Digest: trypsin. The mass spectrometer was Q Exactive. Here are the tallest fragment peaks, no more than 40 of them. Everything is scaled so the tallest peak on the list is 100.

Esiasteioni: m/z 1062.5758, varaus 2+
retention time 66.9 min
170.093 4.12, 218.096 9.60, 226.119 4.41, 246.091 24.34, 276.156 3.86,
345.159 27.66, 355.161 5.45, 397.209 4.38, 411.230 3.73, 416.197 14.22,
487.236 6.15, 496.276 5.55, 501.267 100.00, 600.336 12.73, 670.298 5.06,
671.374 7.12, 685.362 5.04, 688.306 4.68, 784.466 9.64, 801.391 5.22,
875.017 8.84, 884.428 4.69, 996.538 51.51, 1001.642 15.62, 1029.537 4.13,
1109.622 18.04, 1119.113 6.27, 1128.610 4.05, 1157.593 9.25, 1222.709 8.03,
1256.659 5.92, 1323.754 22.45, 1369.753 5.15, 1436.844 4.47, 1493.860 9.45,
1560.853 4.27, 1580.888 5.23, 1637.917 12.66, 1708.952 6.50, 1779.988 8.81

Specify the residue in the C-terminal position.
Lysine (K).

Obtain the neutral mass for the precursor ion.
2123.137 Da, found by subtracting 1.00728 from the m/z and multiplying the difference by 2.

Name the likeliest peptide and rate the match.
NMVAAGSGITLLPDLAVPQEK (99%)

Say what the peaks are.
501.267: y(4)
996.538: y(9)
345.159: b(3)
246.091: b(2)
1323.754: y(12)
1109.622: y(10)
416.197: b(4)
600.336: y(5)
1637.917: y(16)
218.096: a(2)
1493.860: y(14)
1779.988: y(18)
1222.709: y(11)
671.374: y(6)
1708.952: y(17)
487.236: b(5)
496.276: int. PDLAV
355.161: int. PQE
1580.888: y(15)
801.391: b(9)
670.298: b(8)-H2O
884.428: b(10)-H2O
688.306: b(8)
1436.844: y(13)
226.119: int. PQ
397.209: int. PDLA
1128.610: b(12)
276.156: y(2)

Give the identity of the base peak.
Assignment for m/z 501.267: y(4), i.e. the last 4 residues (PQEK), charge 1+.

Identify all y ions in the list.
y2, y4, y5, y6, y9, y10, y11, y12, y13, y14, y15, y16, y17 and y18.